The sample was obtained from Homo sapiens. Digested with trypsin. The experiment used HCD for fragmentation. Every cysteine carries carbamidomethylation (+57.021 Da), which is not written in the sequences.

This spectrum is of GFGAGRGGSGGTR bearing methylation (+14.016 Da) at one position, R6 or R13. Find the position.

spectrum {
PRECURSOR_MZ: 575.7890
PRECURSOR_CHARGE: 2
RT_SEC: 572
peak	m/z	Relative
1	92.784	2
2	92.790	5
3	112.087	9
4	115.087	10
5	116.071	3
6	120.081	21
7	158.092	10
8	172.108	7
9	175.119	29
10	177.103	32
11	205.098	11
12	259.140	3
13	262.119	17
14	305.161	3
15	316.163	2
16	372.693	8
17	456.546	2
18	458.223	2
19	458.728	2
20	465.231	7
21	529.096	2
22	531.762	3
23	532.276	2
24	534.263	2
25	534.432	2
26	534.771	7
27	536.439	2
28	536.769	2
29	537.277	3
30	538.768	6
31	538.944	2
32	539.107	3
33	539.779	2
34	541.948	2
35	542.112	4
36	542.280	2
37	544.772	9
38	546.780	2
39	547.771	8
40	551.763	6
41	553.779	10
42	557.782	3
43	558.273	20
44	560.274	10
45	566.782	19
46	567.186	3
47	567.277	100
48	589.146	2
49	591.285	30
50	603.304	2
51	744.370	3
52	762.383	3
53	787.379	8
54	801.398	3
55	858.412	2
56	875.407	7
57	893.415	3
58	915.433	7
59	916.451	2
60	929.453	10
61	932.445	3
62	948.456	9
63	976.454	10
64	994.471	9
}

Checked against y1 at 175.119, y7 at 591.285 and b12 at 976.454: R6 fits, no fit for R13. Answer: R6 (GFGAGR[+14.0157]GGSGGTR).

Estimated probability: 99%
Peak labels: 112.087 (imm(R-NH3)); 120.081 (imm(F)); 158.092 (y1-NH3); 175.119 (y1); 177.103 (a2); 205.098 (b2); 259.140 (y2-NH3); 262.119 (b3); 316.163 (y3-NH3); 372.693 (y8-NH3^2); 465.231 (y11-NH3^2); 534.263 (y6); 538.768 (y12-NH3^2); 542.280 (b6-H2O); 566.782 (precursor-H2O^2); 567.277 (precursor-NH3^2); 591.285 (y7); 744.370 (y8-NH3); 801.398 (y9-NH3); 875.407 (b11); 929.453 (y11-NH3); 976.454 (b12)